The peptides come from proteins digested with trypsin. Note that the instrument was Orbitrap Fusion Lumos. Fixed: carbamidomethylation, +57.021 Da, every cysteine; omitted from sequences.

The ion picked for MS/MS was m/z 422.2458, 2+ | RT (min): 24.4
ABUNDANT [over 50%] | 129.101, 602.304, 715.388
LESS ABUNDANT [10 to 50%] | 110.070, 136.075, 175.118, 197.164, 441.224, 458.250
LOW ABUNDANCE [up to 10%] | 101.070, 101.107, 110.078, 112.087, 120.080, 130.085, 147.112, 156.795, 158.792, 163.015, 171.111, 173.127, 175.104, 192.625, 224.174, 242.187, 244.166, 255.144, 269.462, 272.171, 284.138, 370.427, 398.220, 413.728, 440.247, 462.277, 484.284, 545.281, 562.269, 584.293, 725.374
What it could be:
1. KLGSPWR 0.98
Formula: C39H62N12O9
Theoretical neutral mass: 842.4763 Da
Mass error: +0.9 ppm
Intensity explained: 57%
Precursor neutral mass: 842.477 Da
Fragment matches: 602.304 (y5+); 715.388 (y6+); 175.118 (y1+); 441.224 (y3-NH3+); 458.250 (y3+); 101.107 (a1+); 584.293 (y5-H2O+); 224.174 (b2-H2O+); 242.187 (b2+); 413.728 (parent-NH3++); 545.281 (y4+); 284.138 (int PW); 171.111 (int LG); 112.087 (Imm-R-NH3)